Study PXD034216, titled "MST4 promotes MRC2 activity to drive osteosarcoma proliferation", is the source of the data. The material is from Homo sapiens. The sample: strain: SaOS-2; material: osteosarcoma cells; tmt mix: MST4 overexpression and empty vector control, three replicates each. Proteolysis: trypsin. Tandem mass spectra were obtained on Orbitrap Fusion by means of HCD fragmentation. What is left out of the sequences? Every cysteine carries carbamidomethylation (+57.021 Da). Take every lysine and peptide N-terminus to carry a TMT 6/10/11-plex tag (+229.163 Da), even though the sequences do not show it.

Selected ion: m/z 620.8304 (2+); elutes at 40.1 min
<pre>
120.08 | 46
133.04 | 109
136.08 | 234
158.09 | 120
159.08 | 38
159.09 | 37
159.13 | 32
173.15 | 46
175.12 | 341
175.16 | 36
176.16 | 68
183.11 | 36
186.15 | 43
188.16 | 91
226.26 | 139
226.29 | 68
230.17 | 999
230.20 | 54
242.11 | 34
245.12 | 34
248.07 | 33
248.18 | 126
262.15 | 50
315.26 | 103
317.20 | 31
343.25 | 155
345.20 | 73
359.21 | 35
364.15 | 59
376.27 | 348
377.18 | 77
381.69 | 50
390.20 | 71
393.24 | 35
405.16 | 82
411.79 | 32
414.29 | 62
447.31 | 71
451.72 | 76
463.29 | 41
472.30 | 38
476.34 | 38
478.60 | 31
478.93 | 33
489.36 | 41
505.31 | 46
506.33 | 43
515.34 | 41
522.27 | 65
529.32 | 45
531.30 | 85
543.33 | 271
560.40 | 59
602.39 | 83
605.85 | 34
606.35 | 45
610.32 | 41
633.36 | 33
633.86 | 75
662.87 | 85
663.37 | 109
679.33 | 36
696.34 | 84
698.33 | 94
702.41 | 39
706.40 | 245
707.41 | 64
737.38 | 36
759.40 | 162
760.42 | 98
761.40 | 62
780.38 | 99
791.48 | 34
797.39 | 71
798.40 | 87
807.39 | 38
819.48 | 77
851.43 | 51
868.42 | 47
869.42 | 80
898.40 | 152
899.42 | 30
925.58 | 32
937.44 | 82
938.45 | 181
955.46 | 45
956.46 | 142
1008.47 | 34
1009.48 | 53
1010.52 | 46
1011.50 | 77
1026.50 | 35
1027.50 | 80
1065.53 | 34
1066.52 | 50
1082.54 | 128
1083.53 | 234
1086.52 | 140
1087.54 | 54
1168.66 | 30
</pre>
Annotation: 175.12: y(1) | 262.15: y(2) | 698.33: y(5) | 898.40: y(7) | 343.25: b(1) | 414.29: b(2) | 543.33: b(3) | 706.40: b(4) | 819.48: b(5) | 158.09: y(1)-NH3 | 245.12: y(2)-NH3 | 405.16: y(3)-NH3 | 315.26: a(1) | 515.34: a(3) | 791.48: a(5) | 364.15: internal AEY | 133.04: Imm-C(cam) | 136.08: Imm-Y | 230.17: tag ion
Possible identities:
* LAEYICSR | confident, 99%
Formula: C51[13C]4H90N13[15N]O16S; Mass error: -1.8 ppm; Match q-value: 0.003; Protein match: Uroporphyrinogen-III synthase (Mgu, P10746); Location: 125-132; Taxon: Homo sapiens; Measured neutral mass: 1239.646 Da